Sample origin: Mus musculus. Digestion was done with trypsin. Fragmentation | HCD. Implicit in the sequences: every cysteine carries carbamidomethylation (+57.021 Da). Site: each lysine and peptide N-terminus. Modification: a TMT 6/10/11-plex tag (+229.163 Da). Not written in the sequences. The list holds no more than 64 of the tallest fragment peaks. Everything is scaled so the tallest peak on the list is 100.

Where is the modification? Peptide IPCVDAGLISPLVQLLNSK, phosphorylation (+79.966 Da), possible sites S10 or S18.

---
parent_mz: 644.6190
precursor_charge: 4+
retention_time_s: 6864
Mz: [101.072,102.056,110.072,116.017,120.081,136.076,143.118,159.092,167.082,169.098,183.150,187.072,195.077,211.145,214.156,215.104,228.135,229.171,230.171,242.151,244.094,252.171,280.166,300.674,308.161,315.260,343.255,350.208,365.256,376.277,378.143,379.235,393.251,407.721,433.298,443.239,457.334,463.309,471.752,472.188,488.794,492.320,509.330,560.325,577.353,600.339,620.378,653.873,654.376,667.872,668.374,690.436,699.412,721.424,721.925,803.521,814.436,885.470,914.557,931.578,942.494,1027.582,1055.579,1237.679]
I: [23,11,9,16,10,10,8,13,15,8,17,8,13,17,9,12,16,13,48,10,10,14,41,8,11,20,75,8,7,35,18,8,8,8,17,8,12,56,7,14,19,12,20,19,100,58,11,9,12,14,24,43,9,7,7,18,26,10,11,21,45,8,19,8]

Ion evidence (y2 at 463.309, y3 at 577.353 and y4 at 690.436) fits S10, not S18. The modification is assigned to S10: IPCVDAGLIS(+79.97)PLVQLLNSK.

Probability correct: 0.99
Assignments: y3 at 577.353, b1 at 343.255, b3 at 600.339, y2 at 463.309, intact tag at 230.171, b7 at 942.494, y4 at 690.436, y1 at 376.277, b5 at 814.436, immonium Q at 101.072, y6 at 931.578, a1 at 315.260, b8 at 1055.579, y3-17 at 560.325, y5 at 803.521, int(IS(+79.97)P) at 378.143, int(PL) at 211.145, int(PL-28) at 183.150, int(VQ) at 228.135, int(PCVD) at 472.188, int(VD) at 215.104, y6-17 at 914.557, int(QL) at 242.151, int(DAG) at 244.094, b6 at 885.470, int(QL-28) at 214.156, b4 at 699.412, a8 at 1027.582, b10-98 at 1237.679, int(DA) at 187.072